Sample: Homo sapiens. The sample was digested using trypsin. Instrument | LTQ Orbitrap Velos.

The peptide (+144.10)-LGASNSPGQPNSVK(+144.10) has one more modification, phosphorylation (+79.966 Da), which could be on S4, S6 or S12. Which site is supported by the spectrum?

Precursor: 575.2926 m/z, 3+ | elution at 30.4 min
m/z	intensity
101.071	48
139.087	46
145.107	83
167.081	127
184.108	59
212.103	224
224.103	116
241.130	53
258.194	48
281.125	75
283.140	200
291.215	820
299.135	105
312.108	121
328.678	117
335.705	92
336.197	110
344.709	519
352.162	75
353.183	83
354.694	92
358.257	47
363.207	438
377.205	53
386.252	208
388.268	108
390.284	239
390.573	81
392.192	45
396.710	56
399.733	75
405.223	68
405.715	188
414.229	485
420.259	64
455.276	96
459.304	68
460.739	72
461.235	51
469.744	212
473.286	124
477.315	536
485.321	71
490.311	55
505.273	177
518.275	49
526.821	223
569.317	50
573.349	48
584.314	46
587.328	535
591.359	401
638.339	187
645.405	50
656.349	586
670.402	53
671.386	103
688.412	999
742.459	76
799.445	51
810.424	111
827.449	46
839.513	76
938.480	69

Assigned site S6: (+144.10)-LGASNS(+79.97)PGQPNSVK(+144.10). The site that agrees with b4 at 473.286 and b5 at 587.328 is S6 and not S4. Putting the modification on S6 matches y5²⁺ at 344.709, y3 at 477.315 and y5 at 688.412; putting it on S12 does not.

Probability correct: 0.99
Matched peaks: 291.215 is y1 | 390.284 is y2 | 477.315 is y3 | 591.359 is y4 | 688.412 is y5 | 344.709 is y5²⁺ | 258.194 is b1 | 386.252 is b3 | 473.286 is b4 | 587.328 is b5 | 459.304 is y3-H2O | 573.349 is y4-H2O | 670.402 is y5-H2O | 671.386 is y5-NH3 | 335.705 is y5-H2O²⁺ | 336.197 is y5-NH3²⁺ | 799.445 is y6-NH3 | 399.733 is y6-H2O²⁺ | 455.276 is b4-H2O | 569.317 is b5-H2O | 656.349 is b6-H3PO4 | 810.424 is b8-H3PO4 | 938.480 is b9-H3PO4 | 358.257 is a3 | 184.108 is PN-CO internal | 212.103 is PN internal | 281.125 is PNS-H2O internal | 283.140 is PGQ internal | 299.135 is PNS internal | 101.071 is imm(Q)